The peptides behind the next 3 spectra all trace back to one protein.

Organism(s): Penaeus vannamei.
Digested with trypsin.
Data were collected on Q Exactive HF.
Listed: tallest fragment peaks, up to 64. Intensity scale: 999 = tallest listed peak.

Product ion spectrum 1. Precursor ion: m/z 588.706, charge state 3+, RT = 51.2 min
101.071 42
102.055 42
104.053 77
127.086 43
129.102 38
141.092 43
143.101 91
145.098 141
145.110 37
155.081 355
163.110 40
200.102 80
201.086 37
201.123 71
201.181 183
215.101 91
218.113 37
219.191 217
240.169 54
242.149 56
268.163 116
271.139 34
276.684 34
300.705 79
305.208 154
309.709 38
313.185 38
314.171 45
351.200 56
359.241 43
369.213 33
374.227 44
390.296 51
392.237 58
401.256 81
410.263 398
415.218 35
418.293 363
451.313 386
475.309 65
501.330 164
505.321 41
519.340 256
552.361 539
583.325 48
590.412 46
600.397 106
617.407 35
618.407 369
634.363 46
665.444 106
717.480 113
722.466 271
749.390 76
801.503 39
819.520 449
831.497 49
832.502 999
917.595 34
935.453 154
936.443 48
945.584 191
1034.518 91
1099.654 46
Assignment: [iTRAQ8plex]-LTVVDLPGLTK[iTRAQ8plex]
Posterior probability: 99%
Also possible: none
Peak identities:
127.086 → PG-28 internal
155.081 → PG internal
201.123 → TV internal
215.101 → VD internal
268.163 → LPG internal
276.684 → y2^2+
305.208 → intact tag
314.171 → VVD internal
369.213 → PGLT internal
390.296 → a1
401.256 → y5-18^2+
410.263 → y5^2+
415.218 → TVVD internal
418.293 → b1
451.313 → y1
501.330 → b2-18
519.340 → b2
552.361 → y2
590.412 → a3
600.397 → b3-18
618.407 → b3
665.444 → y3
717.480 → b4
722.466 → y4
801.503 → y5-18
819.520 → y5
832.502 → b5
917.595 → a6
945.584 → b6
1099.654 → b8

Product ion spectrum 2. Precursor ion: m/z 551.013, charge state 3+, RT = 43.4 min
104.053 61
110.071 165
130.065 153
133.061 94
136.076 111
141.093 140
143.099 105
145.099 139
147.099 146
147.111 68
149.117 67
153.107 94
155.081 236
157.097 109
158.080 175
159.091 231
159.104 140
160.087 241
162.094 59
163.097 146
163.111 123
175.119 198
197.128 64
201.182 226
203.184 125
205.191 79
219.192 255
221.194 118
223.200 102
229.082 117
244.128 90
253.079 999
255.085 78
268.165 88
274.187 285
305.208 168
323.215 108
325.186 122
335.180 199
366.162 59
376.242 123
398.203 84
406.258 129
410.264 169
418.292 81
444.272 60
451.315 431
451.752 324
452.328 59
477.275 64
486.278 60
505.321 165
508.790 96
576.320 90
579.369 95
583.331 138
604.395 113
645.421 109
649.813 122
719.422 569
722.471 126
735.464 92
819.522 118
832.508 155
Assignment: [iTRAQ8plex]-TVVDLPGLTK[iTRAQ8plex]
Posterior probability: 99%
Also possible: none
Peak identities:
268.165 → LPG internal
406.258 → b1
410.264 → y5^2+
451.315 → y1
505.321 → b2
604.395 → b3
719.422 → b4
722.471 → y4
819.522 → y5
832.508 → b5

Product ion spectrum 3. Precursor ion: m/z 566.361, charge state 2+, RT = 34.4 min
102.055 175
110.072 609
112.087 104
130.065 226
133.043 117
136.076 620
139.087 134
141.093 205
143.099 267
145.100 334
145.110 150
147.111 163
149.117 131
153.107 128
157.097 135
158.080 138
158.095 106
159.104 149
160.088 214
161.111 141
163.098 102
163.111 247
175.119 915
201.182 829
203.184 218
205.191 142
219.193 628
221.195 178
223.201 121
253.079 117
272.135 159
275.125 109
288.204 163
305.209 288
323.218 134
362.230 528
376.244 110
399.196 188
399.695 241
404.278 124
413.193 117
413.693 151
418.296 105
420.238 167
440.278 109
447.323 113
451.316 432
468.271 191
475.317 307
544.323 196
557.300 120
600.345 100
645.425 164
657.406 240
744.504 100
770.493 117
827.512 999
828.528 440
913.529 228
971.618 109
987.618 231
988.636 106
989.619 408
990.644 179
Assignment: [iTRAQ8plex]-GIIGVVNR
Posterior probability: 99%
Also possible: none
Peak identities:
112.087 → imm R-17
158.095 → y1-17
175.119 → y1
272.135 → y2-17
362.230 → b1
447.323 → a2
475.317 → b2
544.323 → y5
645.425 → b4
657.406 → y6
744.504 → b5
770.493 → y7

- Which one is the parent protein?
  dynamin GTPase (C7M84_010850, A0A423T315).

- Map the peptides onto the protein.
  LTVVDLPGLTK (471-481), TVVDLPGLTK (472-481), GIIGVVNR (569-576).

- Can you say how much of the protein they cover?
  They account for 19 of the protein's 689 residues (3%).